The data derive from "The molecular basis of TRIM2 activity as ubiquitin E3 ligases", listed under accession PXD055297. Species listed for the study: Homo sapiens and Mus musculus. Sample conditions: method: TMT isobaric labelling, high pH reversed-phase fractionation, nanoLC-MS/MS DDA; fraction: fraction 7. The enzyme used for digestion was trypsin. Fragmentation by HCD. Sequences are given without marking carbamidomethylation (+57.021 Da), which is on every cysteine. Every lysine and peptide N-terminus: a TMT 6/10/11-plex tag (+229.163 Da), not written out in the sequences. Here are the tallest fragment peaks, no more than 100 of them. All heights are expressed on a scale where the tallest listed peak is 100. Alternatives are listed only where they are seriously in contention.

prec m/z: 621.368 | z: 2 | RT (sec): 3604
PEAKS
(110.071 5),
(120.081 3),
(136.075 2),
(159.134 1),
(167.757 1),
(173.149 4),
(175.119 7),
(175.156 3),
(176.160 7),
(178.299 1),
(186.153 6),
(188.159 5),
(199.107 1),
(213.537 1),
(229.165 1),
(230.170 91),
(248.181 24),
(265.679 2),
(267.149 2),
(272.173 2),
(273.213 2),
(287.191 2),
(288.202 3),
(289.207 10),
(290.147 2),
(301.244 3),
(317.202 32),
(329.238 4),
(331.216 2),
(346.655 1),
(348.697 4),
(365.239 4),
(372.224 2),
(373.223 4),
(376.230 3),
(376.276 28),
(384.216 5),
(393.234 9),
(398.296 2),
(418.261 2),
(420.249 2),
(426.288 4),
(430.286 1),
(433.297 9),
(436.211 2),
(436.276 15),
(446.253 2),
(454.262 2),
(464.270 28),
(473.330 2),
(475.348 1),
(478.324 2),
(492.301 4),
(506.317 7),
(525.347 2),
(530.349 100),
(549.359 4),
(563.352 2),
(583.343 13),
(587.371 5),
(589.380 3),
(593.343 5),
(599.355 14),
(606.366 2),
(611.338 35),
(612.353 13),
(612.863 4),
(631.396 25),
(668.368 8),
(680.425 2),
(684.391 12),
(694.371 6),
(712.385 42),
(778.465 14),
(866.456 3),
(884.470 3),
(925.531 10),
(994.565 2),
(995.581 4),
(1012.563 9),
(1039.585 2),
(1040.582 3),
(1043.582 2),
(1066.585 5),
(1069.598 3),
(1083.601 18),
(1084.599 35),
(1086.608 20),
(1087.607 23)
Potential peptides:
  SFFTPGK: very high, 99%
Modifications: only the fixed ones | Share of listed intensity explained: 58% | Cleavages seen: 6 of 6 | Residues whose order the peaks leave open: none
Peaks accounted for:
120.08: immonium F
199.11: TP internal
230.17: tag ion
289.21: a1
317.20: b1
376.28: y1
433.30: y2
436.28: a2
454.26: y6-18^2+
464.27: b2
530.35: y3
583.34: a3
611.34: b3
631.40: y4
684.39: a4
694.37: b4-18
712.39: b4
778.47: y5
866.46: b6
925.53: y6